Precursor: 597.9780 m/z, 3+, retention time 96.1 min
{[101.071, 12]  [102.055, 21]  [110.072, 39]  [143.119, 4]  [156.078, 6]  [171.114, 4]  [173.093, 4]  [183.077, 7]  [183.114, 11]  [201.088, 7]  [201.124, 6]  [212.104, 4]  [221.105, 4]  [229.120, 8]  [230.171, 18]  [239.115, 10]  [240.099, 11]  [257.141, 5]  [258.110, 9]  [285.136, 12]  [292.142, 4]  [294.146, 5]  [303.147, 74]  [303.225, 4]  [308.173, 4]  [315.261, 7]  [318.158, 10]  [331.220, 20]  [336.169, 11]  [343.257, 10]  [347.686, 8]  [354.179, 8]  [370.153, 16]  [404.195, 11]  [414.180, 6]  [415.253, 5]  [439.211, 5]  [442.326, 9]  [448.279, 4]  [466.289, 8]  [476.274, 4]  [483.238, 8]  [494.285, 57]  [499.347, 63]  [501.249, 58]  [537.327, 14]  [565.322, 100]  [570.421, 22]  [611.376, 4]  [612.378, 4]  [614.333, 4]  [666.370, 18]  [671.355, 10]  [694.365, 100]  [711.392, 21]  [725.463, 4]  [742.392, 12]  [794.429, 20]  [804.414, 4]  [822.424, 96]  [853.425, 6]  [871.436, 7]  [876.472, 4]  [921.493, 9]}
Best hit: (+229.16)-TYAEQVEAGLPTHF
Match confidence: 99%
PTMs: a TMT 6/10/11-plex tag on the N-terminus
Chemical formula: C79[13C]4H123N18[15N]O25
Calculated mass: 1790.9042 Da
Matched intensity: 78%
Bond coverage: 12 of 13
Taxon: Desulfitobacterium hafniense
Measured neutral mass: 1790.912 Da
Marked peaks: 303.147 [y2]; 404.195 [y3]; 501.249 [y4]; 614.333 [y5]; 671.355 [y6]; 742.392 [y7]; 871.436 [y8]; 331.220 [b1]; 494.285 [b2]; 565.322 [b3]; 694.365 [b4]; 822.424 [b5]; 921.493 [b6]; 285.136 [y2-H2O]; 483.238 [y4-H2O]; 853.425 [y8-H2O]; 476.274 [b2-H2O]; 804.414 [b5-H2O]; 303.225 [a1]; 466.289 [a2]; 537.327 [a3]; 666.370 [a4]; 794.429 [a5]; 143.119 [internal-GL-CO]; 171.114 [internal-GL]; 173.093 [internal-AE-CO]; 183.077 [internal-AE-H2O]; 201.088 [internal-AE]; 201.124 [internal-VE-CO]; 221.105 [internal-TH-H2O]; 229.120 [internal-VE]; 239.115 [internal-TH]; 240.099 [internal-EQ-H2O]; 258.110 [internal-EQ]; 318.158 [internal-PTH-H2O]; 336.169 [internal-PTH]; 101.071 [imm Q]; 102.055 [imm E]; 110.072 [imm H]; 230.171 [cleaved tag]

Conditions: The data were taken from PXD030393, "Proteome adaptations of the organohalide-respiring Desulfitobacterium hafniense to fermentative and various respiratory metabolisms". organism=Desulfitobacterium hafniense DCB-2. The sample: strain: DCB-2; material: cells; extract: OFF-Gel peptide fraction; fraction: 02. Enzyme used for proteolysis: trypsin. Instrument: Orbitrap Fusion Lumos (fragmentation by HCD).